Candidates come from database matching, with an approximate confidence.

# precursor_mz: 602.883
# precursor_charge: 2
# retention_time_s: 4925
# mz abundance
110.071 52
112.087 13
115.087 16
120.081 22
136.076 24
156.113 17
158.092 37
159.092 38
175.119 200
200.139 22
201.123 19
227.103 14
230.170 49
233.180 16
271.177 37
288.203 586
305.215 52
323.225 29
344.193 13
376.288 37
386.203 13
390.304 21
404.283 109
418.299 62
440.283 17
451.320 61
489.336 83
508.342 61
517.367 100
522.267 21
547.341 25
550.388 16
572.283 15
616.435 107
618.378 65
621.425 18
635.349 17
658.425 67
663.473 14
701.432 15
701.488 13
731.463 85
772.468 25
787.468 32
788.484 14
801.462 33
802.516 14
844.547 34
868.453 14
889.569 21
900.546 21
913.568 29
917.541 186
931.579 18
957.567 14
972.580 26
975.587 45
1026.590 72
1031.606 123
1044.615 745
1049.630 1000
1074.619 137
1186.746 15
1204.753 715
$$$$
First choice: [+304.2071]-LEALLSVR [very likely, 85%] or [+304.2071]-IEALLSVR [long shot, 5%]
The sequence fits with Ile and with Leu.
Mods: a TMTpro tag on the N-terminus
Molecular formula: C48[13C]7H98N12[15N]2O15
Monoisotopic mass: 1203.7512 Da
Intensity explained: 26%
Measured neutral mass: 1203.751 Da
Annotated peaks (top candidate): 112.087 (imm. R-NH3) | 158.092 (y1-NH3) | 175.119 (y1) | 305.215 (intact tag) | 344.193 (y3-NH3) | 390.304 (a1) | 418.299 (b1) | 547.341 (b2) | 618.378 (b3) | 658.425 (y6) | 731.463 (b4) | 787.468 (y7) | 844.547 (b5) | 913.568 (b6-H2O) | 931.579 (b6) | 1204.753 (p)
Likely interfering peptide: [+304.2071]-VLVWDLR [z=2] - 288.203 (y2) | 517.367 (b2) | 616.435 (b3) | 801.462 (y6) | 802.516 (b4) | 917.541 (b5)

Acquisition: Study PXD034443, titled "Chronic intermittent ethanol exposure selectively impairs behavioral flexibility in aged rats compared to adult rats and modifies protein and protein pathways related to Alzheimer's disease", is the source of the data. The origin of the sample is Rattus norvegicus. Sample details: material: hippocampus; time: young adult (8 weeks old at start); tmt mix: ethanol gavage and water gavage rats; fraction: 16. Enzyme: trypsin. These spectra were measured on Q Exactive HF.